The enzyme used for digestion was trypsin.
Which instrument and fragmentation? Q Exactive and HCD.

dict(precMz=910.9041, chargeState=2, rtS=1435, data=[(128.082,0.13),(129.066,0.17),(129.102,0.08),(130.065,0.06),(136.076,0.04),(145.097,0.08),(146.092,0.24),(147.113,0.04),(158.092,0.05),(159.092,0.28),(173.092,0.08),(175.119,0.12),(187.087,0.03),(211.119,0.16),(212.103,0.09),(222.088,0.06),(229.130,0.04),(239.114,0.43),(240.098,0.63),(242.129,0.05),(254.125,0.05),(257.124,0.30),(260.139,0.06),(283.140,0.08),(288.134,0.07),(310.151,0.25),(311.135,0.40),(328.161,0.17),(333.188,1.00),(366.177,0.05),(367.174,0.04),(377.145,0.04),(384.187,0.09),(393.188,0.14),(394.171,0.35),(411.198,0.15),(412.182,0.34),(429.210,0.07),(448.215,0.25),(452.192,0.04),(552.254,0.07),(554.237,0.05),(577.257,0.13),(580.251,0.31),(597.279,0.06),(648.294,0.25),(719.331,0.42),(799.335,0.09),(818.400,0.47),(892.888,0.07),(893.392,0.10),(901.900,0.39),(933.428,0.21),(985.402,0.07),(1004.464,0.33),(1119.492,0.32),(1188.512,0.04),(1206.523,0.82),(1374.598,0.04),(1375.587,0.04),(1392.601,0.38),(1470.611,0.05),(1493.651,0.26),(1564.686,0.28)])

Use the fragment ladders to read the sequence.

Converting the precursor at m/z 910.9041 (2+) to neutral mass gives 1819.794 Da.

y ladder from the C-terminus, baseline water + proton = 19.018:
y1 175.119: +156.101 = R
y3 333.188: +158.069 = tentatively A + S, or G + T, order unknown
y4 448.215: +115.027 = D
y5 577.257: +129.042 = E
y6 648.294: +71.037 = A
y7 719.331: +71.037 = A
y8 818.400: +99.069 = V
y9 933.428: +115.028 = D
y10 1004.464: +71.036 = A
y11 1119.492: +115.028 = D
y12 1206.523: +87.031 = S
y13 1392.601: +186.078 = W
y14 1493.651: +101.050 = T
y15 1564.686: +71.035 = A
Last y -> MH+ (whole peptide): 256.11 = possibly Q + Q

With a proton (1.007) as the starting point, the b ladder from the N-terminus reads:
b2 257.124: +256.117 = possibly Q + Q
b3 328.161: +71.037 = A
b4 429.210: +101.049 = T

Sequence with mass gaps: <256.117>ATWSDADVAAED<158.069>R.

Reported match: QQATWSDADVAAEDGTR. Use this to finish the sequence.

256.117 = QQ (calculated 256.117)
158.069 = GT (calculated 158.069)
Its calculated mass is 1819.797 Da, and the precursor gives 1819.794.

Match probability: 0.99
Annotation: internal AT-CO at 145.097 | y1-NH3 at 158.092 | immonium W at 159.092 | internal AT at 173.092 | y1 at 175.119 | a2 at 229.130 | b2-H2O at 239.114 | b2-NH3 at 240.098 | b2 at 257.124 | internal TW-CO at 260.139 | internal TW at 288.134 | b3-H2O at 310.151 | b3-NH3 at 311.135 | b3 at 328.161 | y3 at 333.188 | b4-H2O at 411.198 | b4-NH3 at 412.182 | b4 at 429.210 | y4 at 448.215 | y5 at 577.257 | b5-H2O at 597.279 | y6 at 648.294 | y7 at 719.331 | b7-H2O at 799.335 | y8 at 818.400 | precursor-H2O^2+ at 901.900 | y9 at 933.428 | b9-H2O at 985.402 | y10 at 1004.464 | y11 at 1119.492 | y12-H2O at 1188.512 | y12 at 1206.523 | y13-H2O at 1374.598 | y13-NH3 at 1375.587 | y13 at 1392.601 | b14-H2O at 1470.611 | y14 at 1493.651 | y15 at 1564.686